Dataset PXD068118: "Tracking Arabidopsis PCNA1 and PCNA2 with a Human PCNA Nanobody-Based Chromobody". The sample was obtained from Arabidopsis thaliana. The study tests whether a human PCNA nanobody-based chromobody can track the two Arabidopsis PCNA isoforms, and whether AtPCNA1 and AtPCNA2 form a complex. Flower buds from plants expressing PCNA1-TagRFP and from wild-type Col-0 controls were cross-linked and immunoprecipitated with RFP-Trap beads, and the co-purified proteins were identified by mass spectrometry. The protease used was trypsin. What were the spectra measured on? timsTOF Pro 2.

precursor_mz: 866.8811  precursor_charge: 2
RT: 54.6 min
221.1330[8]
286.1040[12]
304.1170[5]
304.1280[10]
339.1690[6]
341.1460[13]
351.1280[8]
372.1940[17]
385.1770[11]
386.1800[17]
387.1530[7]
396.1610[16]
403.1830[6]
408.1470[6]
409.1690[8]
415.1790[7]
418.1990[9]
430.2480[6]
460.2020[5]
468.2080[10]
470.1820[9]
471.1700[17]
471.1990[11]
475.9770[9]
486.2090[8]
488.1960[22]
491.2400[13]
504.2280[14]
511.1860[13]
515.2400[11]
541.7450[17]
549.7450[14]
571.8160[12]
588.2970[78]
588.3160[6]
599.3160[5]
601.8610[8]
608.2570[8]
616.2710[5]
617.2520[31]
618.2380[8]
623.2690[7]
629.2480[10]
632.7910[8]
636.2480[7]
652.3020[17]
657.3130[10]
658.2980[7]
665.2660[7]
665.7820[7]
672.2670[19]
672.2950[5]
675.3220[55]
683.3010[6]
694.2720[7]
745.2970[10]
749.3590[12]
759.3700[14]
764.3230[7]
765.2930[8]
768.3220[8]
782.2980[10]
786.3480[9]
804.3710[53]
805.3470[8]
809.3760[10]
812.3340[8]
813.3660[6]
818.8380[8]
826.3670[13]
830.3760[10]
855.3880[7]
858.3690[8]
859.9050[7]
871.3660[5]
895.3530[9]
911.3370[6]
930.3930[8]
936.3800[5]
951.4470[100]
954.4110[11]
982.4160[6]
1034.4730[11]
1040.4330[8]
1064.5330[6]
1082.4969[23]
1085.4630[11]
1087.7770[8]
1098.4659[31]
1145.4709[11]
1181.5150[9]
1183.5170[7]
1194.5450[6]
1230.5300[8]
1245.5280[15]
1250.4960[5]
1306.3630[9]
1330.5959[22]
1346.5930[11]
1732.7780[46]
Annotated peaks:
491.24	y4
588.30	y5
675.32	y6
804.37	y7
951.45	y8
1082.50	y9
541.75	y9++
1330.60	y11
304.12	b3
403.18	b4
504.23	b5
1145.47	b10
372.19	y3-H2O
657.31	y6-H2O
658.30	y6-NH3
786.35	y7-H2O
286.10	b3-H2O
385.18	b4-H2O
764.32	b7-H2O
1040.43	b9-H2O
858.37	precursor-NH3++
1732.78	precursor
415.18	int. ESPT
Peptide: SDTVTFMFESPTQDK
Confidence: 90%
Modifications: none | Formula: C75H113N17O28S | Theoretical neutral mass: 1731.7662 Da | Cleavages seen: 9 of 14 | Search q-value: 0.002 | From protein: Proliferating cell nuclear antigen 2 (PCNA2, Q9ZW35) | Residues: 96-110 | Organism: Arabidopsis thaliana | Order not shown by the fragments: S1-T3, T12-K15